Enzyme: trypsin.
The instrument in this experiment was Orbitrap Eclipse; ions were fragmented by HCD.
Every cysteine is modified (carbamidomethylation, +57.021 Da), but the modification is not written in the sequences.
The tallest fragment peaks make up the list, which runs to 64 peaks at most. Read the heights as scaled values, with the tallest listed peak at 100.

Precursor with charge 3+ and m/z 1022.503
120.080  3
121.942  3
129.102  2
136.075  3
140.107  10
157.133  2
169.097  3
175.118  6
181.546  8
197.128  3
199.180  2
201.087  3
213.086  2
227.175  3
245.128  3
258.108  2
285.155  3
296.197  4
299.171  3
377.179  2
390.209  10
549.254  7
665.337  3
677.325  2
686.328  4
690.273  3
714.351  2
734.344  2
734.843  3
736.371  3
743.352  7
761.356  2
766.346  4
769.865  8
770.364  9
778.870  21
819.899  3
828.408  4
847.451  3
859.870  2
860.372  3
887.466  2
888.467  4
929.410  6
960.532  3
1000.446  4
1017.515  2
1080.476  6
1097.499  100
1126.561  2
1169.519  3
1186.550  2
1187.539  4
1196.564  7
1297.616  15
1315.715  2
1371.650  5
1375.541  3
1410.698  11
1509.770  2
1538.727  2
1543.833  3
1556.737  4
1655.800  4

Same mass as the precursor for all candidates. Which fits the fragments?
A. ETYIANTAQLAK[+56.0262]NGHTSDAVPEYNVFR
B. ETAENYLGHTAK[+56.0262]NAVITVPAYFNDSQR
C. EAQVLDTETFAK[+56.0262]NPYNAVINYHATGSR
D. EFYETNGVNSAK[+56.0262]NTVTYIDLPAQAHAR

Choice B, ETAENYLGHTAK[+56.0262]NAVITVPAYFNDSQR. Match counts for b and y ions: 1 for A, 19 for B, 2 for C and 2 for D.

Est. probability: 90%
Fragment ions: 175.118 is y1 | 390.209 is y3 | 766.346 is y6 | 929.410 is y7 | 1000.446 is y8 | 1097.499 is y9 | 549.254 is y9^2+ | 1196.564 is y10 | 1297.616 is y11 | 1410.698 is y12 | 1509.770 is y13 | 1187.539 is b11 | 1371.650 is b12 | 686.328 is b12^2+ | 743.352 is b13^2+ | 1556.737 is b14 | 778.870 is b14^2+ | 1655.800 is b15 | 828.408 is b15^2+ | 1080.476 is y9-17 | 1017.515 is y18-17^2+ | 213.086 is b2-18 | 690.273 is b6-18 | 860.372 is b8-18 | 1169.519 is b11-18 | 677.325 is b12-18^2+ | 734.344 is b13-18^2+ | 734.843 is b13-17^2+ | 1538.727 is b14-18 | 769.865 is b14-18^2+ | 770.364 is b14-17^2+ | 169.097 is internal-PA | 197.128 is internal-VP | 201.087 is internal-AE | 285.155 is internal-NAV | 299.171 is internal-K[+56.0262]N | 120.080 is imm(F) | 136.075 is imm(Y)